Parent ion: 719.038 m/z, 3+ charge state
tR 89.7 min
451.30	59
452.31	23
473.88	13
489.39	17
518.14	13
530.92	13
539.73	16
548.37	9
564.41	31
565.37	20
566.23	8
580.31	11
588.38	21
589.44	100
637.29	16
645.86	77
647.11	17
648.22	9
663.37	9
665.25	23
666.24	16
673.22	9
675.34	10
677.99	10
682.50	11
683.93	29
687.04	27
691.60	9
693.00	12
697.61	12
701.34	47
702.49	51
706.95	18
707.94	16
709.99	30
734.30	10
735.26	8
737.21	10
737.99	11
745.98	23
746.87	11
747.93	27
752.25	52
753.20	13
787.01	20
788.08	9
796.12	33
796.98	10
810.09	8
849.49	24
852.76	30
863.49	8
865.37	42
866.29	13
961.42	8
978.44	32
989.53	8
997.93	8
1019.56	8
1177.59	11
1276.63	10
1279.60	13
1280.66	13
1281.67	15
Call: (tmtpro)-TQISETNVILSM(ox)DNNR (0.99)
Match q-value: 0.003 | Organism: Homo sapiens | Precursor neutral mass: 2154.092 Da | Termini: one end was not made by the enzyme | Order not shown by the fragments: T1-E5, T6-V8, D13-R16
Fragment ions: {"y4": 518.14, "y5 +M(ox)": 665.25, "y6 +S": 752.25, "y7 +L": 865.37, "y8 +I": 978.44, "b5": 863.49, "b8 +TNV": 1177.59, "b8++": 589.44, "b9++ +I": 645.86, "b10++ +L": 702.49, "y8-NH3": 961.42, "b8-H2O++": 580.31, "y9++ or b7++": 539.73, "y6-H2O or b4": 734.30, "b11++ or y13-H2O++": 745.98, "y6 isotope": 753.20, "y7 isotope": 866.29}

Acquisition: This sample is of Homo sapiens origin. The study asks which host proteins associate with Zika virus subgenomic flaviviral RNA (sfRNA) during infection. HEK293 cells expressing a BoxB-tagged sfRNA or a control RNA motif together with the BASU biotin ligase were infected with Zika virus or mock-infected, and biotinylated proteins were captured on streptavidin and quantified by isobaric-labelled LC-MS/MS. Sample conditions: strain: HEK293; material: streptavidin pulldown of cell lysate; extract: biotinylated proteins (BASU proximity labelling, streptavidin enrichment); mixed conditions: ZIKV sfRNA-BoxB or control RNA motif, Zika virus or mock infection. Proteins were subjected to digestion with trypsin. Data were collected with CID fragmentation on Q Exactive HF. Low-resolution MS/MS; allow 0.5 m/z on fragment masses.